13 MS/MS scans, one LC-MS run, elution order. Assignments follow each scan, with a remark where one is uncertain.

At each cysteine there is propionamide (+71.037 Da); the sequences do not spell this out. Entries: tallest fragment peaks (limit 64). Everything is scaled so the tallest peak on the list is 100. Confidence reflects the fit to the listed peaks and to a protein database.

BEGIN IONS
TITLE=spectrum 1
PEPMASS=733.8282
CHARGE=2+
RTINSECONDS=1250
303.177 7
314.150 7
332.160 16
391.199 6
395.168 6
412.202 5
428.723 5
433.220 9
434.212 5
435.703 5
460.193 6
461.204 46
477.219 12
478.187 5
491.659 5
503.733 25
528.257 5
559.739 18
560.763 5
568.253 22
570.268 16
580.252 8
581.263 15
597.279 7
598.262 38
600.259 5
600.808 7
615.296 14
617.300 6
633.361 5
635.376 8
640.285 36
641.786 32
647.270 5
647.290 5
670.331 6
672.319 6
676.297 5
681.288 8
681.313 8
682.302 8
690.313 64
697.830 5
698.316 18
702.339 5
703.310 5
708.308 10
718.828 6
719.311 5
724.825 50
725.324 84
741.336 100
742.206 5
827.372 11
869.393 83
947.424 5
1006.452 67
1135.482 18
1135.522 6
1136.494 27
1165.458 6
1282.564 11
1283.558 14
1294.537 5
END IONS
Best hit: SPFEHQTYCQR
P(correct): 0.99
Error: +0.7 ppm
Backbone bonds with an ion: 9 of 10
Measured neutral mass: 1465.642 Da
Peptide ends: one end was not made by the enzyme
Residues the ladder does not order: Q10-R11
Assigned peaks: 303.18 (y2), 477.22 (y3), 640.29 (y4), 741.34 (y5), 869.39 (y6), 1006.45 (y7), 503.73 (y7(2+)), 568.25 (y8(2+)), 1282.56 (y9), 641.79 (y9(2+)), 690.31 (y10(2+)), 332.16 (b3), 461.20 (b4), 598.26 (b5), 827.37 (b7), 460.19 (y3-NH3), 559.74 (y8-NH3(2+)), 681.31 (y10-H2O(2+)), 314.15 (b3-H2O), 580.25 (b5-H2O), 708.31 (b6-H2O), 570.27 (a5), 724.83 (precursor-H2O(2+)), 395.17 (internal EHQ), 725.32 (precursor-H2O(2+)+i), 1283.56 (y9+i)

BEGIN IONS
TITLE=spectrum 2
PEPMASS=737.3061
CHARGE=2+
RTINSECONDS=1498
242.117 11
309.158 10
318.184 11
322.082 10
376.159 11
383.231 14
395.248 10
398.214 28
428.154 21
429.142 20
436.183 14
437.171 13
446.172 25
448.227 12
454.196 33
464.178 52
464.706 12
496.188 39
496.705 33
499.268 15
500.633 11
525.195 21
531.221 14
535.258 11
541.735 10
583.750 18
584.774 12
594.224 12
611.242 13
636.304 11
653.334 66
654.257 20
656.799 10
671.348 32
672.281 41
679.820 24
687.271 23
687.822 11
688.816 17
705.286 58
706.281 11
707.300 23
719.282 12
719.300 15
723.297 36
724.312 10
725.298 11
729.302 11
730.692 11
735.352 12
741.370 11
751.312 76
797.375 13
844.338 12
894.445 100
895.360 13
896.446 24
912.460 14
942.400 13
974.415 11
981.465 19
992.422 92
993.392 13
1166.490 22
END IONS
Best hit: SGYSSPGSPGTPGS[+79.9663]R
P(correct): 0.98
Error: +2.9 ppm
Backbone bonds with an ion: 6 of 14
Organism: Homo sapiens
Measured neutral mass: 1472.598 Da
Residues the ladder does not order: S1-Y3, G7-S8, G10-T11, P12-R15
Assigned peaks: 496.19 (y4), 654.26 (y6), 751.31 (y7), 376.16 (y7(2+)), 895.36 (y9), 992.42 (y10), 496.71 (y10(2+)), 1166.49 (y12), 583.75 (y12(2+)), 723.30 (b8), 398.21 (y4-H3PO4), 499.27 (y5-H3PO4), 653.33 (y7-H3PO4), 797.38 (y9-H3PO4), 894.45 (y10-H3PO4), 974.42 (y10-H2O), 981.47 (y11-H3PO4), 531.22 (y11-H2O(2+)), 464.18 (b5-H2O), 705.29 (b8-H2O), 322.08 (internal PGS[+79.9663])

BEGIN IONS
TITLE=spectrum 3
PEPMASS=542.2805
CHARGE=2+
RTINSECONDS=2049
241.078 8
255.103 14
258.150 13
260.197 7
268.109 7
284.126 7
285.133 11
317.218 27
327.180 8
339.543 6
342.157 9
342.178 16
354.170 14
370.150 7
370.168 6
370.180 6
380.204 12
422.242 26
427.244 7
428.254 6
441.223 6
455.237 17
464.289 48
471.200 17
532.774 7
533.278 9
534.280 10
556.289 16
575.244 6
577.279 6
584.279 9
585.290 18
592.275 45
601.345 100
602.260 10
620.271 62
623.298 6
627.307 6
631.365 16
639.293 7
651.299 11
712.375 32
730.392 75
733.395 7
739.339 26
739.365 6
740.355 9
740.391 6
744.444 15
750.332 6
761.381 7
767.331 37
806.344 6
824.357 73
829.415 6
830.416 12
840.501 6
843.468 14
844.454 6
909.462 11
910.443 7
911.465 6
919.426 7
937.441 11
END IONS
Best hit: [-18.0106]-EEIEHFGIK
P(correct): 0.75
Measured neutral mass: 1082.546 Da
Assigned peaks: 260.20 (y2), 317.22 (y3), 464.29 (y4), 601.35 (y5), 730.39 (y6), 843.47 (y7), 422.24 (y7(2+)), 241.08 (b2), 354.17 (b3), 620.27 (b5), 767.33 (b6), 824.36 (b7), 937.44 (b8), 712.38 (y6-H2O), 602.26 (b5-H2O), 806.34 (b7-H2O), 919.43 (b8-H2O), 592.28 (a5), 739.34 (a6), 533.28 (precursor-H2O(2+)), 285.13 (internal HF), 342.16 (internal HFG), 455.24 (internal HFGI), 471.20 (internal EHFG)

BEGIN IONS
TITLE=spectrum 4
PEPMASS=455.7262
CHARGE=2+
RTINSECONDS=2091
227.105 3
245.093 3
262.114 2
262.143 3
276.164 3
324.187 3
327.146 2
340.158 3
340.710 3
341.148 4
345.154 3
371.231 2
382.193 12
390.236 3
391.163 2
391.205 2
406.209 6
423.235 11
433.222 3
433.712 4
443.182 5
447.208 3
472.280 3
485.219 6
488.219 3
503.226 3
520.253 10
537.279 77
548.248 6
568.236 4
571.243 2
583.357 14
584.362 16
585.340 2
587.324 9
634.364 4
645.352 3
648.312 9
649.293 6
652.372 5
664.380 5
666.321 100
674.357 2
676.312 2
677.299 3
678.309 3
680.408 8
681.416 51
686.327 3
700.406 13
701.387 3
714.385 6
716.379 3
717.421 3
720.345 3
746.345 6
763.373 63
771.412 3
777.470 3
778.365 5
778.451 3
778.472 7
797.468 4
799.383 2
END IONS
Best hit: FPENFTR
P(correct): 0.99
Error: +3.7 ppm
Backbone bonds with an ion: 5 of 6
Organism: Homo sapiens
Measured neutral mass: 909.438 Da
Peptide ends: one end was not made by the enzyme
Residues the ladder does not order: T6-R7
Assigned peaks: 276.16 (y2), 423.24 (y3), 537.28 (y4), 666.32 (y5), 763.37 (y6), 382.19 (y6(2+)), 488.22 (b4), 406.21 (y3-NH3), 520.25 (y4-NH3), 648.31 (y5-H2O), 649.29 (y5-NH3), 746.35 (y6-NH3), 447.21 (precursor-NH3(2+)), 227.11 (internal PE), 341.15 (internal PEN), 391.16 (internal ENF)

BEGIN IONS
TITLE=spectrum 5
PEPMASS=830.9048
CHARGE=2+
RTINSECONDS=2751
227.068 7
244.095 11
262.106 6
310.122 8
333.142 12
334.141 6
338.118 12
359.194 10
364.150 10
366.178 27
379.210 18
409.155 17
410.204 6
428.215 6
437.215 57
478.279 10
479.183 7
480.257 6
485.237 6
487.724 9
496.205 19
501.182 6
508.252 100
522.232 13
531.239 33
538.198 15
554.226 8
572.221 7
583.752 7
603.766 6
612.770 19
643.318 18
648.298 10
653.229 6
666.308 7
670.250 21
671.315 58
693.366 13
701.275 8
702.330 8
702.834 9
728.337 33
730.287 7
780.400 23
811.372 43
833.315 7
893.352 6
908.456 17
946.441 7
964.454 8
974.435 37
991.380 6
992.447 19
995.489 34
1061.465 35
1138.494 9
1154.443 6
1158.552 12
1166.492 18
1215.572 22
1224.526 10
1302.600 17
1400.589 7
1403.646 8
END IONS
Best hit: GSITSGYSQSSQVFGR
P(correct): 0.99
Error: +5.9 ppm
Backbone bonds with an ion: 10 of 15
Organism: Homo sapiens
Measured neutral mass: 1659.795 Da
Peptide ends: one end was not made by the enzyme
Residues the ladder does not order: G1-I3, S11-Q12, F14-R16
Assigned peaks: 379.21 (y3), 478.28 (y4), 693.37 (y6), 780.40 (y7), 908.46 (y8), 995.49 (y9), 1158.55 (y10), 1215.57 (y11), 1302.60 (y12), 1403.65 (y13), 702.33 (y13(2+)), 359.19 (b4), 666.31 (b7), 428.22 (b5-H2O), 485.24 (b6-H2O), 648.30 (b7-H2O), 1166.49 (b12-NH3), 702.83 (y13(2+)+i)

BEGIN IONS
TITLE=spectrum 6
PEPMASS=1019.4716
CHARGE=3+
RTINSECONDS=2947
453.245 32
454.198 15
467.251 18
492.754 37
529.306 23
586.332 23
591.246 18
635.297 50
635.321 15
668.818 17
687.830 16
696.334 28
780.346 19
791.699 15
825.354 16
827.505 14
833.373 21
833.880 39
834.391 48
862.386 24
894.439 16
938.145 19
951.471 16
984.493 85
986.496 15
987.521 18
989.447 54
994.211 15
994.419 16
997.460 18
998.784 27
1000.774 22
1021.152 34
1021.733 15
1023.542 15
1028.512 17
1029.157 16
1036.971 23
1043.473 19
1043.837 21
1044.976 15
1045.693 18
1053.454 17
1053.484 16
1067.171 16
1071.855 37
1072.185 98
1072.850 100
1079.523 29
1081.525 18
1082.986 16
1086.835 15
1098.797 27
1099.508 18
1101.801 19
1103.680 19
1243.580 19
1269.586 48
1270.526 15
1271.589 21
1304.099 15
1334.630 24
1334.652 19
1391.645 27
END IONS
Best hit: GPQGLQGQQGGAGPTGPP[+15.9949]GEP[+15.9949]GDP[+15.9949]GPMGPIGSR
P(correct): 0.30
Next best: GPQGLQGQQGGAGPTGPP[+15.9949]GEP[+15.9949]GDPGPM[+15.9949]GPIGSR (prob. 0.05)
The peaks do not settle the modification site.
Measured neutral mass: 3055.393 Da
Assigned peaks, taking the likeliest candidate: 529.31 (y5), 586.33 (y6), 984.49 (y10), 492.75 (y10(2+)), 1099.51 (y11), 1269.59 (y13), 635.30 (y13(2+)), 833.37 (y17(2+)), 989.45 (y21(2+)), 1053.48 (y23(2+)), 453.25 (b5), 894.44 (b9), 951.47 (b10), 1079.52 (b12), 1334.65 (b15), 1391.65 (b16), 1081.53 (y11-H2O), 1044.98 (y23-NH3(2+)), 833.88 (y17(2+)+i)

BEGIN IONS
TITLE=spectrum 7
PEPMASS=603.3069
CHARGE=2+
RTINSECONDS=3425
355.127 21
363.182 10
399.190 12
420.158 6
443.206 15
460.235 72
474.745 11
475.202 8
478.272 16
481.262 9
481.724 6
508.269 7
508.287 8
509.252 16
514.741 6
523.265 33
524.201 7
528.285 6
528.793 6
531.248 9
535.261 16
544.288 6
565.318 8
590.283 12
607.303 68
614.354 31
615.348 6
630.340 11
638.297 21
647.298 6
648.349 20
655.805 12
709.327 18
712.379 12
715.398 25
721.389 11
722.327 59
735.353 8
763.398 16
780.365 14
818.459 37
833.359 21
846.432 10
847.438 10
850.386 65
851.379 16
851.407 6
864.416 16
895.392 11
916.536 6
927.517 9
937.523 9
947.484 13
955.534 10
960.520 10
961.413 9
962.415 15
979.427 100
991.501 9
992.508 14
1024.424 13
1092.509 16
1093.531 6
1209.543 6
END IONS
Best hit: LIEQDFPGMR
P(correct): 0.50
Next best: LLEQDFPGMR (prob. 0.50)
The I/L forms fit the peaks equally well.
Measured neutral mass: 1204.599 Da
Assigned peaks, taking the likeliest candidate: 363.18 (y3), 460.24 (y4), 607.30 (y5), 722.33 (y6), 850.39 (y7), 979.43 (y8), 1092.51 (y9), 443.21 (y4-NH3), 590.28 (y5-NH3), 833.36 (y7-NH3), 961.41 (y8-H2O), 962.42 (y8-NH3)

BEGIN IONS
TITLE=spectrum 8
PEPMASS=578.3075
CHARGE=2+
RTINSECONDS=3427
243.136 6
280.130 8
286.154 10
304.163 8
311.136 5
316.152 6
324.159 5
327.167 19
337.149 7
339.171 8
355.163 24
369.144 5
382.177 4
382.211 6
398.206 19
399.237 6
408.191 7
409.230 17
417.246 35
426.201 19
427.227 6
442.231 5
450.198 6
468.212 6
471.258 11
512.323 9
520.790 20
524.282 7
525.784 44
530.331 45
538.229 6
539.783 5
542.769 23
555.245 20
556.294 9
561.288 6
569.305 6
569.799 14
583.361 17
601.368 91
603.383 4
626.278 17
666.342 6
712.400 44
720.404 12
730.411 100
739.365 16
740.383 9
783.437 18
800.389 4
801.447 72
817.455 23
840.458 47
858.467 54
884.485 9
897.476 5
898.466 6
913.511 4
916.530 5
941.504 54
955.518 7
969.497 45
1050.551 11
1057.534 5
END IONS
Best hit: DVT[-18.0106]GAEALLER
P(correct): 0.85
Error: +6.3 ppm
Backbone bonds with an ion: 9 of 10
Organism: Homo sapiens
Measured neutral mass: 1154.600 Da
Residues the ladder does not order: E10-R11
Assigned peaks: 304.16 (y2), 417.25 (y3), 530.33 (y4), 601.37 (y5), 730.41 (y6), 801.45 (y7), 858.47 (y8), 941.50 (y9), 471.26 (y9(2+)), 520.79 (y10(2+)), 355.16 (b4), 426.20 (b5), 555.25 (b6), 626.28 (b7), 739.37 (b8), 286.15 (y2-H2O), 399.24 (y3-H2O), 512.32 (y4-H2O), 583.36 (y5-H2O), 712.40 (y6-H2O), 783.44 (y7-H2O), 840.46 (y8-H2O), 280.13 (b3-H2O), 337.15 (b4-H2O), 408.19 (b5-H2O), 327.17 (a4), 398.21 (a5), 569.31 (precursor-H2O(2+)), 243.14 (internal LE)

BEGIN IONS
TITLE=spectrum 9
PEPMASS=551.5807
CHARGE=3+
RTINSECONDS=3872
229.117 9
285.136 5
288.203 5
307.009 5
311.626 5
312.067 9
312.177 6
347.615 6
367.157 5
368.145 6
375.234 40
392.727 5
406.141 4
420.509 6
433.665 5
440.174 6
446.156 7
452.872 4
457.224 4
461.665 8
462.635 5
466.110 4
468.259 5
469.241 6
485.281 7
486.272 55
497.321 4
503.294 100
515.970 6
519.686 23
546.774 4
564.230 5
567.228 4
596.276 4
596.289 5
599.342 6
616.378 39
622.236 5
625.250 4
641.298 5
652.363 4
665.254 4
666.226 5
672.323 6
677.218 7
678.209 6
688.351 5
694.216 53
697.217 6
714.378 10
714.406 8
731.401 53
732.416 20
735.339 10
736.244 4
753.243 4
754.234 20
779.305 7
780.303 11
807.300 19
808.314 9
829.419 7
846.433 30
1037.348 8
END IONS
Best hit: FHQLDIDDLQSIR and an iron(III) ion in place of three protons (+52.911 Da), position not fixed by the fragments
P(correct): 0.90
Measured neutral mass: 1651.720 Da
Assigned peaks: 288.20 (y2), 375.23 (y3), 503.29 (y4), 616.38 (y5), 731.40 (y6), 846.43 (y7), 564.23 (y9(2+)), 285.14 (b2), 694.22 (b5), 347.62 (b5(2+)), 807.30 (b6), 461.67 (b7(2+)), 1037.35 (b8), 485.28 (y4-H2O), 486.27 (y4-NH3), 599.34 (y5-NH3), 714.38 (y6-NH3), 779.31 (a6), 229.12 (internal ID)

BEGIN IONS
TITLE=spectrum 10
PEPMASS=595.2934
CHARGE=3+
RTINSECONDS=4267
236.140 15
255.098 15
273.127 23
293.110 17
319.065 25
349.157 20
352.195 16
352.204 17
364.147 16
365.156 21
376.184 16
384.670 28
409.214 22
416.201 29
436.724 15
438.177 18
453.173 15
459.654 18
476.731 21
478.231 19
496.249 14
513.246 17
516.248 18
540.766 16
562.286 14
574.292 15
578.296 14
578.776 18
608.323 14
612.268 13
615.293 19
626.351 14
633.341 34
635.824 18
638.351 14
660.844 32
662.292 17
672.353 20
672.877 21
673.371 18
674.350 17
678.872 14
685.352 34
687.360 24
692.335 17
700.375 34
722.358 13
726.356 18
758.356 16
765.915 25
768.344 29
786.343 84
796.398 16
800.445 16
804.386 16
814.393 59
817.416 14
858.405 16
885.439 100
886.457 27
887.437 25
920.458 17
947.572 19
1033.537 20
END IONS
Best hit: K[+27.9949]MGAPESGLAEYLFDK
P(correct): 0.20
Next best: [+27.9949]-KMGAPESGLAEYLFDK (prob. 0.15)
The peaks do not settle the modification site.
Measured neutral mass: 1782.858 Da
Assigned peaks, taking the likeliest candidate: 409.21 (y3), 685.35 (y5), 814.39 (y6), 885.44 (y7), 416.20 (b4), 513.25 (b5), 786.34 (b8), 796.40 (y6-H2O), 768.34 (b8-H2O), 384.67 (b8-H2O(2+)), 476.73 (b10-H2O(2+)), 364.15 (internal AEY), 376.18 (internal LFD)

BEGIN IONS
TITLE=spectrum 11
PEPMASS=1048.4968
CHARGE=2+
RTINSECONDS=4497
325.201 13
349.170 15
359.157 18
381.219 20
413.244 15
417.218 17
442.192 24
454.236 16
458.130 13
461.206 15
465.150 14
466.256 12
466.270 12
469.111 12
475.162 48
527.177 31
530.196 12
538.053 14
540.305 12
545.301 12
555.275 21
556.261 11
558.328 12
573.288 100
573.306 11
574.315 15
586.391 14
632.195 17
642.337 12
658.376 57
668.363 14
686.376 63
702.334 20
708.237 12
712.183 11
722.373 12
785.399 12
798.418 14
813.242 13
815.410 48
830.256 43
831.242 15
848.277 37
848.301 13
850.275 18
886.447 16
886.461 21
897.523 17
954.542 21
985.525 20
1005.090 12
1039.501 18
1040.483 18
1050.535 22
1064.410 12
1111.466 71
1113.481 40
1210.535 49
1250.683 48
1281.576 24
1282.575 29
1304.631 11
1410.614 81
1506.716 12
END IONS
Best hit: TTEQLIEAVN[-17.0265]NGDFEAYAK
P(correct): 0.20
Next best: TTEQLIEAVNN[-17.0265]GDFEAYAK (prob. 0.20)
The peaks do not settle the modification site.
Measured neutral mass: 2094.979 Da
Assigned peaks, taking the likeliest candidate: 381.22 (y3), 1111.47 (y10), 1210.54 (y11), 1281.58 (y12), 1410.61 (y13), 573.29 (b5), 686.38 (b6), 815.41 (b7), 886.45 (b8), 985.53 (b9), 442.19 (b4-H2O), 555.28 (b5-H2O), 556.26 (b5-NH3), 668.36 (b6-H2O), 658.38 (a6), 1039.50 (precursor-H2O(2+)), 359.16 (internal TEQ), 1282.58 (y12+i)

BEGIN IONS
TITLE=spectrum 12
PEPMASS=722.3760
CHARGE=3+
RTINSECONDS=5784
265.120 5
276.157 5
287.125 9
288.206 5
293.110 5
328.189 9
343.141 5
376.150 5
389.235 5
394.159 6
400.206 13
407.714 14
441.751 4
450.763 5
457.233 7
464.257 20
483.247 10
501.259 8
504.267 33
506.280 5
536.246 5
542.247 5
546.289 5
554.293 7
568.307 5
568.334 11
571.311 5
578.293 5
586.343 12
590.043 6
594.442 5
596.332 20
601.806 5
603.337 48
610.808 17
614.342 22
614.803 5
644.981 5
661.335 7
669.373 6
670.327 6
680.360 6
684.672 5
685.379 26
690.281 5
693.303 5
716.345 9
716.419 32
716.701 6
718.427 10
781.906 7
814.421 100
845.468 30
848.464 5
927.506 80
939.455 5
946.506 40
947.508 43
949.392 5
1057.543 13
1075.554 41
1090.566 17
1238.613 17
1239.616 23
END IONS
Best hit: [+26.0157]-HHISIAEIYETELVDIEK
P(correct): 0.80
Measured neutral mass: 2164.106 Da
Assigned peaks: 276.16 (y2), 389.24 (y3), 504.27 (y4), 603.34 (y5), 716.42 (y6), 845.47 (y7), 946.51 (y8), 1075.55 (y9), 1238.61 (y10), 501.26 (b4), 614.34 (b5), 685.38 (b6), 814.42 (b7), 407.71 (b7(2+)), 927.51 (b8), 464.26 (b8(2+)), 1090.57 (b9), 781.91 (b13(2+)), 1057.54 (y9-H2O), 610.81 (y10-H2O(2+)), 483.25 (b4-H2O), 596.33 (b5-H2O), 716.35 (b12-H2O(2+)), 586.34 (a5), 716.70 (precursor-NH3(3+)), 328.19 (internal LVD), 376.15 (internal YET-H2O), 394.16 (internal YET), 457.23 (internal ELVD), 947.51 (y8+i), 1239.62 (y10+i)

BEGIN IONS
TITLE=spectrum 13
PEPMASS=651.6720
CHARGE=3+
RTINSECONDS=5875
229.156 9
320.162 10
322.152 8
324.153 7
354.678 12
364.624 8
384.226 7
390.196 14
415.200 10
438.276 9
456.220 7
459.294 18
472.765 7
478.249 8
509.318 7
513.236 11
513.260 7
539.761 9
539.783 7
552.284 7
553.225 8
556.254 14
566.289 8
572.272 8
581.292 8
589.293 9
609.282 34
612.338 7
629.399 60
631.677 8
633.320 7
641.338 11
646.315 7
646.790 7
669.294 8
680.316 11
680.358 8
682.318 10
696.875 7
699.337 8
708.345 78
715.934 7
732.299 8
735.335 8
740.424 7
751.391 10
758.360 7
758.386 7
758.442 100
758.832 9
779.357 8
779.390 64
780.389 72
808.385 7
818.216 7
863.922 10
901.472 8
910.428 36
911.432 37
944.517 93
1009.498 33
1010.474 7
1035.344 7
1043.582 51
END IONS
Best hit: MHSGPVVAMVWEGLNVVK
P(correct): 0.90
Error: -3.6 ppm
Backbone bonds with an ion: 8 of 17
Measured neutral mass: 1951.994 Da
Peptide ends: one end was not made by the enzyme
Residues the ladder does not order: M1-V6, G13-L14, N15-K18
Assigned peaks: 459.29 (y4), 629.40 (y6), 758.44 (y7), 944.52 (y8), 472.77 (y8(2+)), 1043.58 (y9), 609.28 (b6), 708.35 (b7), 354.68 (b7(2+)), 779.39 (b8), 390.20 (b8(2+)), 910.43 (b9), 1009.50 (b10), 229.16 (y2-NH3), 740.42 (y7-H2O), 589.29 (b11-H2O(2+)), 682.32 (b13-H2O(2+)), 680.36 (a7), 751.39 (a8), 384.23 (internal GLNV), 415.20 (internal VWE), 911.43 (b9+i)

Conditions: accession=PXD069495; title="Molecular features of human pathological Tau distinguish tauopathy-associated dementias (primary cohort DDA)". Organism: Homo sapiens. Sample details: material: cerebral cortex; clinical group: Alzheimer disease; extract: sarkosyl-insoluble fraction. Digestion: trypsin. These spectra were measured on timsTOF Pro.